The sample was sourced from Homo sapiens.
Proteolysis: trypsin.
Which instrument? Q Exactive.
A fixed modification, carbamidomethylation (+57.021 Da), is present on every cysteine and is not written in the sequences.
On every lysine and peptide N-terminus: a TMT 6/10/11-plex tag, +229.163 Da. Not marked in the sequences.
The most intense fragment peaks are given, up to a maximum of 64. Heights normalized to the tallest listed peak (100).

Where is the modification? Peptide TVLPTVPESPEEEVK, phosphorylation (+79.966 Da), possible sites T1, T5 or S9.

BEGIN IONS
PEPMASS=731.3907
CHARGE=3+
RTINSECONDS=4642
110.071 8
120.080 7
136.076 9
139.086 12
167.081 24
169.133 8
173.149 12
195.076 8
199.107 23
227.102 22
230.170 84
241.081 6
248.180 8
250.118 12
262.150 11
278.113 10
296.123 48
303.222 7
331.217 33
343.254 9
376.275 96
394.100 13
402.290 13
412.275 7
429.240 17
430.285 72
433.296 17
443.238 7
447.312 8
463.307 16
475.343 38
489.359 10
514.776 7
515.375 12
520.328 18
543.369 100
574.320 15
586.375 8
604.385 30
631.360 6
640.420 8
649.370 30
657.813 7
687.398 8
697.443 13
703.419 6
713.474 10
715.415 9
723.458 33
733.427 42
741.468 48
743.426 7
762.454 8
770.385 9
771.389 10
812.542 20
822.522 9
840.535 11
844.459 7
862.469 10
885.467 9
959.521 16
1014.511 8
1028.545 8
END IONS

The modification must be on S9, not on T5, to fit b5+ at 741.468 and b6+ at 840.535. The observation of b2+ at 430.285, b3+ at 543.369 and b5+ at 741.468 is consistent with S9 and inconsistent with T1. Assigned site S9: TVLPTVPES[Phospho]PEEEVK.

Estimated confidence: 0.99
Assignments: 199.107 is int(PT), 227.102 is int(PE), 230.170 is cleaved tag, 303.222 is a1+, 331.217 is b1+, 376.275 is y1+, 394.100 is int(PES[Phospho]), 402.290 is a2+, 412.275 is b2-H2O+, 430.285 is b2+, 475.343 is y2+, 514.776 is y7-H3PO4++, 515.375 is a3+, 543.369 is b3+, 586.375 is y3-H2O+, 604.385 is y3+, 640.420 is b4+, 713.474 is a5+, 715.415 is y4-H2O+, 723.458 is b5-H2O+, 733.427 is y4+, 741.468 is b5+, 812.542 is a6+, 822.522 is b6-H2O+, 840.535 is b6+, 844.459 is y5-H2O+, 862.469 is y5+, 959.521 is y6+, 1028.545 is y7-H3PO4+